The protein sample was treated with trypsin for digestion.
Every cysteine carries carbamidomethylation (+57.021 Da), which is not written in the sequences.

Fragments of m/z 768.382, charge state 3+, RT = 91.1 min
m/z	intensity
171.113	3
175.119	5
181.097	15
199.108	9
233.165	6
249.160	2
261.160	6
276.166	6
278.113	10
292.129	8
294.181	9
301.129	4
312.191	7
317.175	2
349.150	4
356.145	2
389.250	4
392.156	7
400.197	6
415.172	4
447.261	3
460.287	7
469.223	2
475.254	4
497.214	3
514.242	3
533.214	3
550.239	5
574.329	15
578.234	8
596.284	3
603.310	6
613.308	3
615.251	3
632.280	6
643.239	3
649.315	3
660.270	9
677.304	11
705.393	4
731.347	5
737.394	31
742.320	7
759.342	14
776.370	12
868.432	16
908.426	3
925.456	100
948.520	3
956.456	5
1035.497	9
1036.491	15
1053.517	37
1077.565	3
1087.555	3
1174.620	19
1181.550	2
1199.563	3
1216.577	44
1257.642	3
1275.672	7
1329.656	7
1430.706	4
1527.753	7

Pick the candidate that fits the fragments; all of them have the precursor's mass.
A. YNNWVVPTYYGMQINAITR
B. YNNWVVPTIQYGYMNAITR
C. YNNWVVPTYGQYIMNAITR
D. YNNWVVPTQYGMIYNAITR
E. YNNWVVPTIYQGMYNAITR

E, that is, YNNWVVPTIYQGMYNAITR. Matched b and y fragment ions: 13 for A, 17 for B, 13 for C, 14 for D and 19 for E.

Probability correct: 0.99
Peak labels: y1 (175.119) | y2 (276.166) | y3 (389.250) | y4 (460.287) | y5 (574.329) | y6 (737.394) | y7 (868.432) | y8 (925.456) | y9 (1053.517) | y10 (1216.577) | y11 (1329.656) | y12 (1430.706) | y13 (1527.753) | b2 (278.113) | b3 (392.156) | b4 (578.234) | b5 (677.304) | b6 (776.370) | b9 (1087.555) | y8-NH3 (908.426) | y9-H2O (1035.497) | y9-NH3 (1036.491) | b5-NH3 (660.270) | b6-NH3 (759.342) | b8-H2O (956.456) | a4 (550.239) | internal-PT-CO (171.113) | internal-PT-H2O (181.097) | internal-PT (199.108) | internal-YQ (292.129) | internal-PTI-H2O (294.181) | internal-NW (301.129) | internal-PTI (312.191) | internal-YQG (349.150) | internal-NWV (400.197) | internal-NNW (415.172) | internal-PTIY (475.254) | internal-NNWV (514.242) | internal-PTIYQ (603.310)